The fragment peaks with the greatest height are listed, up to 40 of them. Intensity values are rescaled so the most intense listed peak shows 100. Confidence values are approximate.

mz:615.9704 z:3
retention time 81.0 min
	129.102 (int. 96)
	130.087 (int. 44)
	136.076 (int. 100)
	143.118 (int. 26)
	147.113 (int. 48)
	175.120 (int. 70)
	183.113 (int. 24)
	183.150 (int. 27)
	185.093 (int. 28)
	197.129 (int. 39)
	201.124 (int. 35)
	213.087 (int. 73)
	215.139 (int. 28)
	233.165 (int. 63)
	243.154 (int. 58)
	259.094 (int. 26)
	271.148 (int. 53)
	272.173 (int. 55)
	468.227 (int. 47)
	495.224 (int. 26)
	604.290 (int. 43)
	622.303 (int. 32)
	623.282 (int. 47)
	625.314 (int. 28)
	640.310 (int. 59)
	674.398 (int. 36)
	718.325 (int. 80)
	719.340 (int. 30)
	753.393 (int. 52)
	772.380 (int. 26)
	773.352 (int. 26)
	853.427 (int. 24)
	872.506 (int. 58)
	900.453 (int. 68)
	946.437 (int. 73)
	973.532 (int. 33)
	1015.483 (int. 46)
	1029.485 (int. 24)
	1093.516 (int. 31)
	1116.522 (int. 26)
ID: GRFQDNLDFIQW[Dioxidation]FK
Chance of being right: 85%
Modifications: dioxidation on W12 | Elemental formula: C86H120N22O24 | Calculated monoisotopic mass: 1844.8846 Da | Precursor error: +2.6 ppm | Bond coverage: 7 of 13 | Measured neutral mass: 1844.889 Da
Peak annotations:
y1-H2O 129.10
b6 718.33
b8 946.44
y6 900.45
y4 640.31
y5 753.39
y1 147.11
y4-NH3 623.28
y7 1015.48
y1-NH3 130.09
b5 604.29
b9 1093.52
y3-NH3 495.22

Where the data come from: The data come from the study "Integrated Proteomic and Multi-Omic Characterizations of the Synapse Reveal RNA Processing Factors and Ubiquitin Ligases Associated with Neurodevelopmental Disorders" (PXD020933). Species listed for the study: Homo sapiens and Mus musculus. Sample details: strain: hiPSC-derived induced neurons; material: induced neurons; time: 3 weeks; extract: postsynaptic density fraction. Enzyme: trypsin. The spectra come from Q Exactive, and fragmentation was by HCD.